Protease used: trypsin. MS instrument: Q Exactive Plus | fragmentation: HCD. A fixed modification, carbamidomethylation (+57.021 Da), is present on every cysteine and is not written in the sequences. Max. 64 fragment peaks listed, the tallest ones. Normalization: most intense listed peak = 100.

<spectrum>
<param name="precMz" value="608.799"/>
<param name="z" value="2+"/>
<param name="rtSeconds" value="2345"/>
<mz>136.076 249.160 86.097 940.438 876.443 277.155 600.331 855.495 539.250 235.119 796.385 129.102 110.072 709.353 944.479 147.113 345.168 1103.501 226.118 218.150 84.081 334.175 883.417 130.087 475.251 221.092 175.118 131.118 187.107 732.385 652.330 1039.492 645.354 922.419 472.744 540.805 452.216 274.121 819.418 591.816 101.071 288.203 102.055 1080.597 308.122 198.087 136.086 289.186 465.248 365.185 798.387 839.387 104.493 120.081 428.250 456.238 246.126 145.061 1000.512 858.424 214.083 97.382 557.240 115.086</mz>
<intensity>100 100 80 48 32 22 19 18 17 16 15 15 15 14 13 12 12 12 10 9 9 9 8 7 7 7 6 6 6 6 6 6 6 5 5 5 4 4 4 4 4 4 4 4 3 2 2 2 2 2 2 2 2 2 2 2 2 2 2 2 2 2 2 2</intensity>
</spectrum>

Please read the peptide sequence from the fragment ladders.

The precursor sits at m/z 608.799 with charge 2+, so the neutral mass is 1215.583 Da.

Reading the y ions from the C-terminus, with water plus a proton (19.018) as the start:
y1 147.113: +128.095 = K
y2 218.150: +71.037 = A
y3 365.185: +147.035 = M(+15.99)
y4 452.216: +87.031 = S
y5 539.250: +87.034 = S
y6 652.330: +113.080 = L/I
y7 709.353: +57.023 = G
y8 796.385: +87.032 = S
y9 883.417: +87.032 = S
y10 940.438: +57.021 = G
y11 1103.501: +163.063 = Y
Going from the last y ion to the whole peptide (MH+): 113.09 = L/I

Reading from the N-terminal end, the b series starts at a proton (1.007):
b2 277.155: +276.148 = perhaps L/I + Y (order unknown)
b3 334.175: +57.020 = G

The matched sequence, LYGSSGISSM(+15.99)AK, has a theoretical mass of 1215.581 Da. The ladders do not distinguish L from I.

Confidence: 99%
Annotated peaks: 136.076 [Y immonium] | 249.160 [a2+] | 86.097 [L/I immonium] | 940.438 [y10+] | 876.443 [y10-CH4SO+] | 277.155 [b2+] | 539.250 [y5+] | 796.385 [y8+] | 129.102 [y1-H2O+] | 709.353 [y7+] | 147.113 [y1+] | 1103.501 [y11+] | 218.150 [y2+] | 84.081 [K-NH3 immonium] | 334.175 [b3+] | 883.417 [y9+] | 130.087 [y1-NH3+] | 475.251 [y5-CH4SO+] | 221.092 [int. YG] | 732.385 [y8-CH4SO+] | 652.330 [y6+] | 645.354 [y7-CH4SO+] | 922.419 [y10-H2O+] | 452.216 [y4+] | 819.418 [y9-CH4SO+] | 308.122 [int. YGS] | 365.185 [y3+] | 145.061 [int. GS]